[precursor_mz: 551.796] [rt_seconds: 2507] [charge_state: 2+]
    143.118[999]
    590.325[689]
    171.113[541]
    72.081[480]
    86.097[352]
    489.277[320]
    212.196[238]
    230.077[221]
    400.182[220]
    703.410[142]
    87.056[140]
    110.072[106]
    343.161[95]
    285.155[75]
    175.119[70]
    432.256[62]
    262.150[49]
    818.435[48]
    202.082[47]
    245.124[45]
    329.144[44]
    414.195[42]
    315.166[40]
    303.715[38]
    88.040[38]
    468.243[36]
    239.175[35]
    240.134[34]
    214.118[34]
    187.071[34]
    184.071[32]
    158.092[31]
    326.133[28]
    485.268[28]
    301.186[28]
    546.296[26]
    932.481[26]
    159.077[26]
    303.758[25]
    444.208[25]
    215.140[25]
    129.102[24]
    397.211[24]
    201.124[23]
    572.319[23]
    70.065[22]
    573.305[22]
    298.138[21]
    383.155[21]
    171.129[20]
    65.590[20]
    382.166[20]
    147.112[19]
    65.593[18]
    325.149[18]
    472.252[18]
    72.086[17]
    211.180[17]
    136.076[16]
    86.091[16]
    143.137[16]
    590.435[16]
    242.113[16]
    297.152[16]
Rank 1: AVNDITGGISR, probability 0.99
Chemical formula: C45H79N15O17
Calculated mass: 1101.5778 Da
Share of listed intensity explained: 82%
Bonds covered: 8 of 10
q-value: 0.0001
Peak assignments:
- a2, 143.118
- y6, 590.325
- b2, 171.113
- imm. V, 72.081
- imm. L/I, 86.097
- y5, 489.277
- int ND, 230.077
- b4, 400.182
- y7, 703.410
- imm. N, 87.056
- int NDI, 343.161
- b3, 285.155
- y1, 175.119
- y4, 432.256
- y2, 262.150
- y8, 818.435
- int ND-CO, 202.082
- y2-NH3, 245.124
- int VND, 329.144
- int GGIS, 315.166
- imm. D, 88.040
- int VN, 214.118
- y1-NH3, 158.092
- y9, 932.481
- int TG, 159.077
- int NDIT, 444.208
- int IT, 215.140
- int IS, 201.124
- y6-H2O, 572.319
- b4-NH3, 383.155
- y5-NH3, 472.252

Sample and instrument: The specimen is from Fructobacillus tropaeoli. Experimental condition: strain: CRL 2034; material: cell-free extract; medium: MRSf; time: 24 h growth; extract: size-exclusion chromatography selenium peak fraction, trypsin digest. The proteins were cleaved with trypsin. Precursors were fragmented using HCD; instrument: Q Exactive HF.